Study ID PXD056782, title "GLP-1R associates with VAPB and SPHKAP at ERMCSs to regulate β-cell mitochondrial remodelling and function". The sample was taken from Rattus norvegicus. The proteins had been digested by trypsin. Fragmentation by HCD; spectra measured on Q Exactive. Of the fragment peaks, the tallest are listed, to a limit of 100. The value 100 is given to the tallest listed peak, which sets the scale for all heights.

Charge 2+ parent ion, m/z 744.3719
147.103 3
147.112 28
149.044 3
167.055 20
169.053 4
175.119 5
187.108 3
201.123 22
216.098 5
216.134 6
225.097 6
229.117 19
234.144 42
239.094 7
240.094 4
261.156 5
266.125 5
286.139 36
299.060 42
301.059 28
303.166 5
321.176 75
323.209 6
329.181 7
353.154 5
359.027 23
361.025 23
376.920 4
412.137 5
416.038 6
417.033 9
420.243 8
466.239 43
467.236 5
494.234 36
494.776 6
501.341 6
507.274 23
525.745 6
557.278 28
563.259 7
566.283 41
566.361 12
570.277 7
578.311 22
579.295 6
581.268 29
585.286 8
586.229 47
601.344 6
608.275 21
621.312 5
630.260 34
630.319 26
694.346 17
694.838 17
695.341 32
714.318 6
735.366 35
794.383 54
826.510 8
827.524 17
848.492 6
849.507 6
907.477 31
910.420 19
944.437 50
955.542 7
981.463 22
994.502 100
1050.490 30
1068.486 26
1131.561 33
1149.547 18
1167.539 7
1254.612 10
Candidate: VEGAHSLSEASVSSK (prob. 99%)
Theoretical neutral mass: 1486.7264 Da
Precursor error: +1.9 ppm
Backbone bonds with an ion: 13 of 14
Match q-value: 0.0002
Protein's organism: Rattus norvegicus
Order taken from the database: S8-E9
Marked peaks:
- y1, 147.112
- int(SV), 187.108
- a2, 201.123
- y2-H2O, 216.134
- int(HS), 225.097
- b2, 229.117
- y2, 234.144
- int(GAH), 266.125
- b3, 286.139
- y3-H2O, 303.166
- y3, 321.176
- int(GAHS), 353.154
- y4, 420.243
- a5, 466.239
- b5, 494.234
- y5, 507.274
- b11-H2O++, 525.745
- y11-H2O++, 557.278
- b6-H2O, 563.259
- y11++, 566.283
- y6, 578.311
- b6, 581.268
- y13-H2O++, 621.312
- y13++, 630.319
- b7, 694.346
- y14++, 694.838
- prec-H2O++, 735.366
- y8, 794.383
- y9, 907.477
- b9, 910.420
- b10, 981.463
- y10, 994.502
- b11-H2O, 1050.490
- b11, 1068.486
- y11, 1131.561
- b12-H2O, 1149.547
- b13, 1254.612